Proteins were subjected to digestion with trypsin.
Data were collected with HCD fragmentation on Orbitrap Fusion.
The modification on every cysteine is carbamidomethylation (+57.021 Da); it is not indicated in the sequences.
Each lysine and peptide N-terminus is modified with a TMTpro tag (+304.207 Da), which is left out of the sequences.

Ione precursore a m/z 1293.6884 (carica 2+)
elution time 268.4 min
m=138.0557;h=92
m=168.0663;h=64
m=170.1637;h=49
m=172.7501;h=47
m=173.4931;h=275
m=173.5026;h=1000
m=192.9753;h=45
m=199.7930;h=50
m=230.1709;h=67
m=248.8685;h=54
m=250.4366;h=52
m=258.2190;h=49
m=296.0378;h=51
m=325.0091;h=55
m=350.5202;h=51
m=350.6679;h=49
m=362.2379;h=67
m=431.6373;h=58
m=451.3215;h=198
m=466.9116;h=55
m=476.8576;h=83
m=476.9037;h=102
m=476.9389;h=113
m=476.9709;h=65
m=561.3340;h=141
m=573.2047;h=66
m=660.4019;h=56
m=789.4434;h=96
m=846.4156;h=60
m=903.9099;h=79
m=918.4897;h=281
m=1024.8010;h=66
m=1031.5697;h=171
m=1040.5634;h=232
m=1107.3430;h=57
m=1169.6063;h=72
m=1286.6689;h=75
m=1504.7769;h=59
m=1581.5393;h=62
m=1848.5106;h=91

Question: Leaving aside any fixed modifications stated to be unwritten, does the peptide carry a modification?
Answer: Modifications to report: none.

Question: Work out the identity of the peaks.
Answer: 451.3215 [y1]; 1040.5634 [y6]; 1169.6063 [y7]; 362.2379 [b1]; 561.3340 [b3]; 660.4019 [b4]; 789.4434 [b5]; 918.4897 [b6]; 1031.5697 [b7]; 1286.6689 [b9-H2O]

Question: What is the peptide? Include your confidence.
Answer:
- GAQVEEIWSLEPESFEK (prob. 99%)

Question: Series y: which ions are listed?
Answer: y1, y6 and y7.